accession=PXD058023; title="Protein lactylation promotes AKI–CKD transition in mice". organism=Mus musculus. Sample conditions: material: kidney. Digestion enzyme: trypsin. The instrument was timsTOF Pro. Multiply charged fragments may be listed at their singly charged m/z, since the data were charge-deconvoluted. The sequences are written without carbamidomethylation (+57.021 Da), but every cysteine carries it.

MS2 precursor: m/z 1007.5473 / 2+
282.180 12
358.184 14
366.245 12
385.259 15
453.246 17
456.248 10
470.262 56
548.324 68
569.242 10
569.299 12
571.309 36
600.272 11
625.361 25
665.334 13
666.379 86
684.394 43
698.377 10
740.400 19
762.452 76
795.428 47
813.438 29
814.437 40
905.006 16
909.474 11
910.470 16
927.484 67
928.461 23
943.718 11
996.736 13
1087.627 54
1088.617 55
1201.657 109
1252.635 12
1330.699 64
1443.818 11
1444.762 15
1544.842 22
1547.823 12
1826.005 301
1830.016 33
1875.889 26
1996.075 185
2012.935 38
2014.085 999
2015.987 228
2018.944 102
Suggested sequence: STPAITLENPDIK(+86.04)YPLR
Confidence: 90%
Not ruled out: -
Calculated mass: 2013.0783 Da | Precursor mass error: +0.9 ppm | Matched intensity: 70% | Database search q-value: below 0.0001 | Protein match: NADH-cytochrome b5 reductase 3 (Cyb5r3, Q9DCN2) | Taxon: Mus musculus | Order not shown by the fragments: S1-T2, P3-I5, P10-I12, P15-R17
Peak labels: 282.180 (PAI internal); 385.259 (y3); 470.262 (b5); 548.324 (y4); 571.309 (b6); 625.361 (PAITLE internal); 666.379 (b7-H2O); 684.394 (b7); 762.452 (y5); 795.428 (b8-H2O); 813.438 (b8); 905.006 (y15-NH3++); 909.474 (b9-H2O); 927.484 (b9); 1087.627 (y8); 1201.657 (y9); 1252.635 (b12); 1330.699 (y10); 1544.842 (y12); 1826.005 (y15); 2014.085 (precursor)